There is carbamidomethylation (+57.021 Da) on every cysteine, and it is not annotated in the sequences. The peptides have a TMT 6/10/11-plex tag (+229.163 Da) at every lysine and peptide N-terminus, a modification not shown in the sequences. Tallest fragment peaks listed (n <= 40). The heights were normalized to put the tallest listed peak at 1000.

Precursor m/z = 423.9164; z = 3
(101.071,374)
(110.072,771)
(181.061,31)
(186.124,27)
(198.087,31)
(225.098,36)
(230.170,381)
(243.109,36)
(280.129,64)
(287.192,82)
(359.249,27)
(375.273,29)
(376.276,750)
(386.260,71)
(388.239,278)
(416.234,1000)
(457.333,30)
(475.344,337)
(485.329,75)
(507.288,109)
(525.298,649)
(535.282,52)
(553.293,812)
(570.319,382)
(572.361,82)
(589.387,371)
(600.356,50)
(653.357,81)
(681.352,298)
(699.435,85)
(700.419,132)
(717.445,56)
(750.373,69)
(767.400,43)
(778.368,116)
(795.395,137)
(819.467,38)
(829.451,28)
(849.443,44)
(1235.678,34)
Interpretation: GEHQNVK
Conf.: firm
PTMs: only the fixed ones; Elemental formula: C49[13C]8H94N14[15N]2O16; Mass error: +2.4 ppm; Explained intensity: 86%; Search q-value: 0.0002; Organism: Staphylococcus aureus; Neutral mass: 1268.727 Da
Annotated peaks: {"101.071": "imm(Q)", "110.072": "imm(H)", "230.170": "tag ion", "243.109": "internal-QN", "287.192": "b1", "359.249": "y1-NH3", "376.276": "y1", "388.239": "a2", "416.234": "b2", "457.333": "y2-H2O", "475.344": "y2", "525.298": "a3", "535.282": "b3-H2O", "553.293": "b3", "572.361": "y3-NH3", "589.387": "y3", "653.357": "a4", "681.352": "b4", "699.435": "y4-H2O", "700.419": "y4-NH3", "717.445": "y4", "767.400": "a5", "778.368": "b5-NH3", "795.395": "b5"}

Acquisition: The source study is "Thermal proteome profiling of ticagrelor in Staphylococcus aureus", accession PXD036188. This sample is of Staphylococcus aureus origin. Sample conditions: tmt mix: ticagrelor doses and temperatures (2D thermal proteome profiling). Peptides were produced with trypsin as the protease. The experiment used Q Exactive as its mass spectrometer.